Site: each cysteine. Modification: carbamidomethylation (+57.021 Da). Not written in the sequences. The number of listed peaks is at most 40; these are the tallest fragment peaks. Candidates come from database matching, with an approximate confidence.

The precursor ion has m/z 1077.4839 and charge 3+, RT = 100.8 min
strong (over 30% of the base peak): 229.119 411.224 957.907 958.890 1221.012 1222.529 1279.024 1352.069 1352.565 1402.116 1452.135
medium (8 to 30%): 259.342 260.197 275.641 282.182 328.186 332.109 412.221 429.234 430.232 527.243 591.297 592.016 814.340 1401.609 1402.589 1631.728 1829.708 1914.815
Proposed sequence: VEVTVFDPNSLDPNRCESCYGAESEDIK
Confidence in the match: 90%
PTMs: only the fixed ones; Calculated monoisotopic mass: 3229.4180 Da; Precursor mass error: +3.7 ppm; Protein: Endoplasmic reticulum-Golgi intermediate compartment protein 3 (Ergic3, Q9CQE7); Taxon: Mus musculus; Measured neutral mass: 3229.430 Da; Residues the ladder does not order: V1-E2, F6-D7, P8-D12, P13-E23, S24-D26, I27-K28
Annotation: y2 = 260.20, y5 = 591.30, y16 = 1914.82, y16(2+) = 957.91, y21(2+) = 1221.01, y23(2+) = 1352.07, y24(2+) = 1401.61, y25(2+) = 1452.14, b2 = 229.12, b3 = 328.19, b4 = 429.23, b4-H2O = 411.22, SED internal = 332.11, PNSL internal = 412.22, PNSLD internal = 527.24, y23(2+) M+1 = 1352.57, y24(2+) M+1 = 1402.12

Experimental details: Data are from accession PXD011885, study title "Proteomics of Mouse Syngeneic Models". The origin of the sample is Mus musculus. Sample details: strain: EMT6; tumor type: breast cancer; extract: membrane-enriched fraction. Proteolysis was carried out with trypsin. The measurements used Q Exactive as the mass spectrometer and HCD for fragmentation.